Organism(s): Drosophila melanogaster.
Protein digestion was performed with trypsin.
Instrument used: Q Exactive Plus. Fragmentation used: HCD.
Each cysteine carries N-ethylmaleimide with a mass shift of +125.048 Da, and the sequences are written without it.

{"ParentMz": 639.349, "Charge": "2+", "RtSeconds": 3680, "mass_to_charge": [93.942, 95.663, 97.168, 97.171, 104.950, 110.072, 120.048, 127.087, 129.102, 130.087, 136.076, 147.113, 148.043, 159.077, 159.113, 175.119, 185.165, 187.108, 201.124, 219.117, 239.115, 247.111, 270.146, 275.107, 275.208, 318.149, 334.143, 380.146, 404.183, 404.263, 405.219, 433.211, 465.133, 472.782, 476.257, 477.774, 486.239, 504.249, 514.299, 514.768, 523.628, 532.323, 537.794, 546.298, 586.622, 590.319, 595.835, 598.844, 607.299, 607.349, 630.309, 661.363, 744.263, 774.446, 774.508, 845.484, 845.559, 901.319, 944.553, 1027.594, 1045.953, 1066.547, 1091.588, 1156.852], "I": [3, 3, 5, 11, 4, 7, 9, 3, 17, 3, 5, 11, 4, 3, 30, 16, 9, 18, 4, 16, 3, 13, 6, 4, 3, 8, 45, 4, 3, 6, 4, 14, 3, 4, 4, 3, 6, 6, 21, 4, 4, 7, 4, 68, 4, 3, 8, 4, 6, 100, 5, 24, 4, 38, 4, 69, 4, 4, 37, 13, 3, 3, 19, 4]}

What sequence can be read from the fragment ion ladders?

The neutral mass of the precursor (m/z 639.349, 2+) is 1276.683 Da.

Take water plus a proton (19.018) as the start and read the y series from the C-terminus:
y1 175.119: +156.101 = R
y3 404.263: +229.144 = a mass that would fit K + T
y4 532.323: +128.060 = Q
y5 661.363: +129.040 = E
y6 774.446: +113.083 = L/I
y7 845.484: +71.038 = A
y8 944.553: +99.069 = V
y9 1091.588: +147.035 = M(+15.99)
MH+ minus the last y ion: 186.10 = a mass that would fit S + V

b series | from N-terminus | start H+ (1.007):
b2 187.108: +186.101 = a mass that would fit S + V
b3 334.143: +147.035 = M(+15.99)
b4 433.211: +99.068 = V
b5 504.249: +71.038 = A

Partial sequence: {186.101}M(ox)VALEQ{229.144}R. Mass does not tell L from I, so L stands for either.

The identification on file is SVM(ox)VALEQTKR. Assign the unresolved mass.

- SV: calculated 186.100, observed 186.101
- TK: calculated 229.143, observed 229.144
The peptide's calculated mass is 1276.681 Da.

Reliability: 0.99
Peaks accounted for: a2 159.11; y1 175.12; b2 187.11; int(VM(ox)-28) 219.12; int(VM(ox)) 247.11; b3-64 270.15; int(M(ox)VA) 318.15; b3 334.14; y3 404.26; a4 405.22; b4 433.21; y8^2+ 472.78; a5 476.26; b5-18 486.24; b5 504.25; y9-64^2+ 514.30; y4 532.32; y9^2+ 546.30; y10^2+ 595.84; p-64^2+ 607.35; y5 661.36; y6 774.45; y7 845.48; y8 944.55; y9-64 1027.59; y9 1091.59